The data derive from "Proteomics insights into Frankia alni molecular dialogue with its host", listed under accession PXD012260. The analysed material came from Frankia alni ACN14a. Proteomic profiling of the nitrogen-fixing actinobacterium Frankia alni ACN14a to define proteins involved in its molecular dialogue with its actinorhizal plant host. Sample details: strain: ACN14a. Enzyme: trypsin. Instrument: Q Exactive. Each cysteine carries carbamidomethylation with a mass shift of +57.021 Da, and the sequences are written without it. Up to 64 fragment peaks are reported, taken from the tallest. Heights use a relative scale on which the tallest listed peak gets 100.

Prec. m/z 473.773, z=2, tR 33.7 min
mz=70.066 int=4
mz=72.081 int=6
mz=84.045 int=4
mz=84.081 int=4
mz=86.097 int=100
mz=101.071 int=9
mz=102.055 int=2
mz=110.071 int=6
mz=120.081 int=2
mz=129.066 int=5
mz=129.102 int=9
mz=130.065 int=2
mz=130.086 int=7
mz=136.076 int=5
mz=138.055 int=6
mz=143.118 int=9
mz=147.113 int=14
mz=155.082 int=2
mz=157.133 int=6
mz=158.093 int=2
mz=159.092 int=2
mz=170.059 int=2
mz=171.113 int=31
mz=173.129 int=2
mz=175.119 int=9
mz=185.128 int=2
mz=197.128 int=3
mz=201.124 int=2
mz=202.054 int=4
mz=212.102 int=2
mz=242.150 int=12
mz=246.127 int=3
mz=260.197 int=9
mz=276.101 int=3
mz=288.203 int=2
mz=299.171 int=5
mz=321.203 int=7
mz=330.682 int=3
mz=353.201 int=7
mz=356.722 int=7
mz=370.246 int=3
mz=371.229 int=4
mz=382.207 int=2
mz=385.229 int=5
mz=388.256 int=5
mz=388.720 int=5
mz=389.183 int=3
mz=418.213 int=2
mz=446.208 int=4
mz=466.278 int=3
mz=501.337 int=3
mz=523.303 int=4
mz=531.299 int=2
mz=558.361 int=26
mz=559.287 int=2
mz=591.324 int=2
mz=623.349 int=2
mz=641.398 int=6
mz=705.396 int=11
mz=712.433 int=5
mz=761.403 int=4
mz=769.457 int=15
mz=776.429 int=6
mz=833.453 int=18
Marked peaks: 147.113 [y1 +K], 260.197 [y2 +L], 388.256 [y3 +Q], 501.337 [y4 +L], 558.361 [y5 +G], 705.396 [y6 +M[Oxidation]], 353.201 [y6²⁺], 776.429 [y7 +A], 388.720 [y7²⁺], 833.453 [y8 +G], 171.113 [b2 +LG], 242.150 [b3 +A], 389.183 [b4 +M[Oxidation]], 446.208 [b5 +G], 559.287 [b6 +L], 129.102 [y1-H2O], 130.086 [y1-NH3], 370.246 [y3-H2O], 371.229 [y3-NH3], 641.398 [y6-CH4SO], 321.203 [y6-CH4SO²⁺], 712.433 [y7-CH4SO], 356.722 [y7-CH4SO²⁺], 769.457 [y8-CH4SO], 382.207 [b5-CH4SO], 623.349 [b7-CH4SO], 143.118 [a2], 418.213 [a5], 531.299 [a6], 129.066 [int(GA)], 276.101 [int(GAM[Oxidation])], 299.171 [int(GLQ)], 84.045 [Imm-Q-NH3], 84.081 [Imm-K-NH3], 86.097 [Imm-L/I], 101.071 [Imm-Q]
Proposed peptides:
- LGAM[Oxidation]GLQLK	very strong, 99%
Formula: C41H75N11O12S
Matched intensity: 79%
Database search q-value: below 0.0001
Source protein: DNA-directed RNA polymerase subunit alpha (rpoA, Q0RRP3)
Position in protein: 301-309
Neutral mass: 945.531 Da
Order taken from the database: none